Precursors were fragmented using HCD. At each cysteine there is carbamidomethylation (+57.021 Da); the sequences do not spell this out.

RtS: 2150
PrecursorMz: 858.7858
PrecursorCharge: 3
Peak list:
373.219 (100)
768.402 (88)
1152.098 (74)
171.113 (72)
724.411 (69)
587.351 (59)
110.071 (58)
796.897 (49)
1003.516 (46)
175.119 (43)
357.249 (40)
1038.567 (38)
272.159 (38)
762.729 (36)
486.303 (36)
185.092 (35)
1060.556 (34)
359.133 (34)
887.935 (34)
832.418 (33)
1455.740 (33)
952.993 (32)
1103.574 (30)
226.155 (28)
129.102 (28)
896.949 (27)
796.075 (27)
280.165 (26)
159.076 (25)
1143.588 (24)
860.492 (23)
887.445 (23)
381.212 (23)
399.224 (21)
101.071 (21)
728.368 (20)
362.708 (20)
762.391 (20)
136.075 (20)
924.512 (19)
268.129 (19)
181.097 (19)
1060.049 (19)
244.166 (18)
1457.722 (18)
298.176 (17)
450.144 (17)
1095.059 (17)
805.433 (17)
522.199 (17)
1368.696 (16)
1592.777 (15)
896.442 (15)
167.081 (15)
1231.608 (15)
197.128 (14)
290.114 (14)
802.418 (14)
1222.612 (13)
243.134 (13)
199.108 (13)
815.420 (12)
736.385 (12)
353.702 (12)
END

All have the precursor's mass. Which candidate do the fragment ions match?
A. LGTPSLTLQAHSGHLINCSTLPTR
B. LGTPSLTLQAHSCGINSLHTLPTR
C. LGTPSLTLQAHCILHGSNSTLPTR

B, peptide LGTPSLTLQAHSCGINSLHTLPTR. Matched ions (b and y): 18 for A, 22 for B and 17 for C.

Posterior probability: 99%
Peak labels:
- Q immonium, 101.071
- H immonium, 110.071
- internal-GT, 159.076
- internal-PS-H2O, 167.081
- b2, 171.113
- y1, 175.119
- internal-TP-H2O, 181.097
- internal-PS, 185.092
- internal-TP, 199.108
- a3, 244.166
- b3, 272.159
- internal-PSL-H2O, 280.165
- internal-PSL, 298.176
- y6-H2O^2+, 353.702
- y6^2+, 362.708
- y3, 373.219
- internal-TPSL, 399.224
- y4, 486.303
- y5, 587.351
- y6, 724.411
- y13^2+, 728.368
- y21^3+, 768.402
- y14^2+, 796.897
- y15^2+, 832.418
- y16-H2O^2+, 887.445
- y16-NH3^2+, 887.935
- y16^2+, 896.442
- y16^2+ M+1, 896.949
- y8, 924.512
- y17^2+, 952.993
- y18^2+, 1003.516
- y9, 1038.567
- y19^2+, 1060.049
- y19^2+ M+1, 1060.556
- y20-NH3^2+, 1095.059
- y20^2+, 1103.574
- y21-NH3^2+, 1143.588
- y21^2+, 1152.098
- y23-NH3^2+, 1222.612
- y12, 1368.696
- y13, 1455.740
- y14, 1592.777